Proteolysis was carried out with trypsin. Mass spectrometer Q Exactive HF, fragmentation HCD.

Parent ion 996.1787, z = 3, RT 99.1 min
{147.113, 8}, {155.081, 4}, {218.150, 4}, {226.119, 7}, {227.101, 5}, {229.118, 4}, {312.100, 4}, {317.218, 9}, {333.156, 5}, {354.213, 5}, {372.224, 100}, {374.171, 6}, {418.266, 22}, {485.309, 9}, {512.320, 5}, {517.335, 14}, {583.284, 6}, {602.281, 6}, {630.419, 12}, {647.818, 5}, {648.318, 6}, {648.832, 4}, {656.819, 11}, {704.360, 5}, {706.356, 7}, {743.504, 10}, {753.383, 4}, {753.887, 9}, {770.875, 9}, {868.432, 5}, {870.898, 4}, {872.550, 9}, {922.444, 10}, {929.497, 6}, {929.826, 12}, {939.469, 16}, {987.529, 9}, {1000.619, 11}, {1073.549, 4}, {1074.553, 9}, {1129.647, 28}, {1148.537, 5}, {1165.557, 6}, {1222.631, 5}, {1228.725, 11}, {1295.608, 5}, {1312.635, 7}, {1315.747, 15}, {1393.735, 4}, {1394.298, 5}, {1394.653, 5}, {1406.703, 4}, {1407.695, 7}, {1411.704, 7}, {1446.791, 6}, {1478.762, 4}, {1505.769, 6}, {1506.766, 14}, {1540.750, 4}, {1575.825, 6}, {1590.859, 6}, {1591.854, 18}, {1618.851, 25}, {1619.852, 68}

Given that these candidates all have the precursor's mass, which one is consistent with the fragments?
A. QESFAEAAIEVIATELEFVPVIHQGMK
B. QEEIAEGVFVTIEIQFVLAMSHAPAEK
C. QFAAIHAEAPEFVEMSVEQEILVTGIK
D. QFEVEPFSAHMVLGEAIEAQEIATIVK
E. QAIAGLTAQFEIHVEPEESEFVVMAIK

Pick C, QFAAIHAEAPEFVEMSVEQEILVTGIK. Count of matched b and y ions: 1 for A, 1 for B, 22 for C, 1 for D and 1 for E.

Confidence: very strong
Fragment assignments: {"y1": 147.113, "int PE": 227.101, "int VE": 229.118, "y3": 317.218, "int PEF": 374.171, "y4": 418.266, "y5": 517.335, "b11^2": 583.284, "int PEFVE": 602.281, "y6": 630.419, "b12-H2O^2": 647.818, "b12-H2O^2+i": 648.318, "b12^2": 656.819, "b13^2": 706.356, "y7": 743.504, "b14^2": 770.875, "b8": 868.432, "y8": 872.550, "b9-NH3": 922.444, "b9": 939.469, "y10": 1129.647, "b11-NH3": 1148.537, "b11": 1165.557, "y11": 1228.725, "b12-NH3": 1295.608, "b12": 1312.635, "y12": 1315.747, "b13": 1411.704, "y13": 1446.791, "b14": 1540.750, "y14": 1575.825}
Probable second peptide in the scan: RLLEGMEMIFGQVIPGAK, charge 2, m/z 995.03; its peaks: y2 218.150, y4 372.224, y5 485.309, b4 512.320, b9 1073.549